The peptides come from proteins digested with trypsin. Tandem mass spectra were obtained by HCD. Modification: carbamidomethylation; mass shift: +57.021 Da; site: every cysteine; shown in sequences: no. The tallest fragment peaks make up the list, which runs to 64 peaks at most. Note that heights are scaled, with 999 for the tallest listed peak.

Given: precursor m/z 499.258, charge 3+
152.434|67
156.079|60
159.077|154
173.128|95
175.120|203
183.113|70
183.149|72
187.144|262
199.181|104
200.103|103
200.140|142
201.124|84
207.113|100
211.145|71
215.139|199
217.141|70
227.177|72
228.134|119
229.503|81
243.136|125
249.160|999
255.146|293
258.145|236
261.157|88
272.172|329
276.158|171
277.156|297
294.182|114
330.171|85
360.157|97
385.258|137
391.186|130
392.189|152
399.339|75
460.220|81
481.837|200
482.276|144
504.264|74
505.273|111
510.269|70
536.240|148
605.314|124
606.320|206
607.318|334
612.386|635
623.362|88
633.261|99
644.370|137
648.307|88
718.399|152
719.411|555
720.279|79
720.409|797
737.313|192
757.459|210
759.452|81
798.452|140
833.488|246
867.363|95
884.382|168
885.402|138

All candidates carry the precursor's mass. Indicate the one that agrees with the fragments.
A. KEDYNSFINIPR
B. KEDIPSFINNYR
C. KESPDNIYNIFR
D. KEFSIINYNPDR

Candidate A. Match counts for b and y ions: 9 for A, 2 for B, 2 for C and 2 for D.

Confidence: almost certain, 99%
What each peak is: y1 = 175.120; y2 = 272.172; y3 = 385.258; y5 = 612.386; y6 = 759.452; b2 = 258.145; b4 = 536.240; b6 = 737.313; b7 = 884.382; y2-NH3 = 255.146; y4-NH3 = 482.276; b5-NH3 = 633.261; b6-NH3 = 720.279; b6-H2O(2+) = 360.157; b7-NH3 = 867.363